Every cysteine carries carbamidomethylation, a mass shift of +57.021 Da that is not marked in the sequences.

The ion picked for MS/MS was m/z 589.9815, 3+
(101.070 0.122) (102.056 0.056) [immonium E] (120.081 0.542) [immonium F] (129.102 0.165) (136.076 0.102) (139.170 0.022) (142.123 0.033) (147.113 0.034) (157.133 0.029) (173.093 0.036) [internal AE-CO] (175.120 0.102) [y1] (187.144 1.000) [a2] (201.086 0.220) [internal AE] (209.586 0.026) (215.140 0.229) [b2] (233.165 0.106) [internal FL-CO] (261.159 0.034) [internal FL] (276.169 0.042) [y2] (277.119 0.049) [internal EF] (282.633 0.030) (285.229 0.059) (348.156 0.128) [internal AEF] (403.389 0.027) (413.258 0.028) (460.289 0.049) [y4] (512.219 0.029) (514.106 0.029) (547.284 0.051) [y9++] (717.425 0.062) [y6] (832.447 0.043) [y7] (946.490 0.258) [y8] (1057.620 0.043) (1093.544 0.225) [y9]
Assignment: TLAEFLFNDEKALTR
Confidence: 0.99
Mods: none
Monoisotopic mass: 1766.9203 Da
Precursor error: +1.3 ppm
Share of listed intensity explained: 81%
Backbone bonds with an ion: 8 of 14
Source protein: Chaperone protein ClpB (clpB, A0AAE6ITN5)

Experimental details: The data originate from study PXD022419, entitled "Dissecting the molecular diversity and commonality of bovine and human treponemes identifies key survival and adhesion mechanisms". Protein digestion was performed with trypsin. The data come from Q Exactive.